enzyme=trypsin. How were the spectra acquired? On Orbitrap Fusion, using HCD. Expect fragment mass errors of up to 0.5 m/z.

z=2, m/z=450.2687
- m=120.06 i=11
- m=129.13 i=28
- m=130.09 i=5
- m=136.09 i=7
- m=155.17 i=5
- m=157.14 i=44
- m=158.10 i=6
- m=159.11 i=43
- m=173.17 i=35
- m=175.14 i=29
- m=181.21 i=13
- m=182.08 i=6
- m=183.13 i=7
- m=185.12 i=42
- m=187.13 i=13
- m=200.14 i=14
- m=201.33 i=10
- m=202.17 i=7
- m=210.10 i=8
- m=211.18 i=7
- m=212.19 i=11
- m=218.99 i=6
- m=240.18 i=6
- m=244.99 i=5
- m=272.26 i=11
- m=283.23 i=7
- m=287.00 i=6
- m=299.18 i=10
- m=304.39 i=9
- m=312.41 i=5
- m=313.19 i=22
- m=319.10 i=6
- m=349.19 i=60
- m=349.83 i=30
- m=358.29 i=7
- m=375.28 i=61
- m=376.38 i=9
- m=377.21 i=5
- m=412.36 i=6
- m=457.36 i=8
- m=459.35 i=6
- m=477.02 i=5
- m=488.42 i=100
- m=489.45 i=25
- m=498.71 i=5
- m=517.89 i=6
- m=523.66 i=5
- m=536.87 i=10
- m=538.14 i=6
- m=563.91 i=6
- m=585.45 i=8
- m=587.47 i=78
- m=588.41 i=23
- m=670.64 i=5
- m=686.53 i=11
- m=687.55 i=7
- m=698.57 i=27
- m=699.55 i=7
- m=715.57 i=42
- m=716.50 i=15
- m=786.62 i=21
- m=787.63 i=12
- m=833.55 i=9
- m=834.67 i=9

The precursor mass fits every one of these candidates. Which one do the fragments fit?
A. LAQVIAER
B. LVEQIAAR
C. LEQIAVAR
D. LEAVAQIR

A, sequence LAQVIAER. Matched b and y ions by option: 12 for A, 3 for B, 2 for C and 2 for D.

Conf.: confident, 99%
Peak assignments:
mz,ion
157.14,a2
175.14,y1
185.12,b2
304.39,y2
313.19,b3
375.28,y3
376.38,y3 13C
412.36,b4
488.42,y4
489.45,y4 13C
587.47,y5
588.41,y5 13C
715.57,y6
716.50,y6 13C
786.62,y7
787.63,y7 13C